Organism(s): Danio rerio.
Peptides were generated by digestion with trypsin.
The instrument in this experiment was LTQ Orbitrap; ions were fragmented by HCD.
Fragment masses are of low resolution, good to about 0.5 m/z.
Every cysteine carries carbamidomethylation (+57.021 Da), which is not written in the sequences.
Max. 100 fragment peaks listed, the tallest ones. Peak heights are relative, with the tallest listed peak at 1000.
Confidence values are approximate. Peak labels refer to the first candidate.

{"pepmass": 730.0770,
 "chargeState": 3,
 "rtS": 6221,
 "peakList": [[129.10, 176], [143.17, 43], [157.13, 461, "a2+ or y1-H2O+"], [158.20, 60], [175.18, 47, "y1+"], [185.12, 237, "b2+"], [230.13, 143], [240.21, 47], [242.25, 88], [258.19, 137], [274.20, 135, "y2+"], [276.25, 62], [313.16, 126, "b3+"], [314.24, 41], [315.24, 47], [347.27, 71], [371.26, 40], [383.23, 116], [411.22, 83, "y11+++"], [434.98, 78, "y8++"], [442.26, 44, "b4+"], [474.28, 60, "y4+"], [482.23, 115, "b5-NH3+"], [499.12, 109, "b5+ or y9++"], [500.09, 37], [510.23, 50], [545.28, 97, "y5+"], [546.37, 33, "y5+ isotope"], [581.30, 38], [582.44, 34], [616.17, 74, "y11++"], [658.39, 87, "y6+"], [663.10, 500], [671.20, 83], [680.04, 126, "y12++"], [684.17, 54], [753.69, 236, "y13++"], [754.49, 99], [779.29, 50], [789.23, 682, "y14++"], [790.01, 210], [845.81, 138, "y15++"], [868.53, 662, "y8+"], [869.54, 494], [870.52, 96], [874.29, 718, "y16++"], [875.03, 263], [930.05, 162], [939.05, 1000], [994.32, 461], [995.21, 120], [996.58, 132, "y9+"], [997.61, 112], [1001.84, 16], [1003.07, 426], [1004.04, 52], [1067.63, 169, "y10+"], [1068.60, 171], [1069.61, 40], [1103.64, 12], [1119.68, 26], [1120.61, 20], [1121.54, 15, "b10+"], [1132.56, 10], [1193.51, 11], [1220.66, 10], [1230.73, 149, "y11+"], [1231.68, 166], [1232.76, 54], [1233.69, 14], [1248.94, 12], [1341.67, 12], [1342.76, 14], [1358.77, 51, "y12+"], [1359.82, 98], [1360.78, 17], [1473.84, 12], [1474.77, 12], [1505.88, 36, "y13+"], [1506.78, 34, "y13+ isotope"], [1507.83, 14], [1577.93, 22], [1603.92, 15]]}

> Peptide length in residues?
The peptide has 20 residues.

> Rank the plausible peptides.
ALQEGIAFQYAKPLLAAEVR, very strong